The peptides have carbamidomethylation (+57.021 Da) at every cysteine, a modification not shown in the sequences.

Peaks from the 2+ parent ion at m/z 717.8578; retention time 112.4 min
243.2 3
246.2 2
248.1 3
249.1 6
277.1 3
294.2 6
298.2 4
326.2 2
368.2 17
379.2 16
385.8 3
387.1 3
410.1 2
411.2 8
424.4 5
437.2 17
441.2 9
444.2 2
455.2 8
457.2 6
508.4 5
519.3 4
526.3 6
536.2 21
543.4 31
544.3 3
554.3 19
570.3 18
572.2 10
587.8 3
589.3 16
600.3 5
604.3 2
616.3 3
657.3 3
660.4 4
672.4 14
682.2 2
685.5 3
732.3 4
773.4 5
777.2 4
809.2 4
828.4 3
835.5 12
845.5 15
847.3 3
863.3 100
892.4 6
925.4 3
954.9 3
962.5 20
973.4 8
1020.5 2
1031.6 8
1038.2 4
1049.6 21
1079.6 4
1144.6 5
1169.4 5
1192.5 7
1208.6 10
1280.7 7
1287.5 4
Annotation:
y2 +TK: 248.1
y3 +M: 379.2
y5 +PI: 589.3
y7 +CN: 863.3
y8 +V: 962.5
y9 +S: 1049.6
y10 +E[+14.0157]: 1192.5
b2 +EL: 243.2
b5 +E[+14.0157]SV: 572.2
b6 +C: 732.3
y6-H2O: 685.5
y7-H2O: 845.5
y9-H2O: 1031.6
y11-H2O: 1287.5
b3-H2O: 368.2
b4-H2O: 455.2
b5-H2O: 554.3
b7-H2O: 828.4
b8-H2O: 925.4
b10-H2O: 1169.4
Peptide: ELE[+14.0157]SVCNPIMTK
Match probability: 90%
Other contenders: none in contention
Formula: C60H103N15O21S2
Theoretical neutral mass: 1433.6894 Da
Matched intensity: 50%
Bond coverage: 8 of 11
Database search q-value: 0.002
Neutral mass: 1433.701 Da

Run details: Taxon: Leishmania donovani. Sample details: strain: HU3; material: promastigote cells; time: mid-logarithmic growth phase; medium: RPMI with 10% fetal bovine serum and hemin. Digest: trypsin. Spectra were acquired on LTQ Orbitrap Velos. The fragment scans are low resolution (about ±0.5 m/z).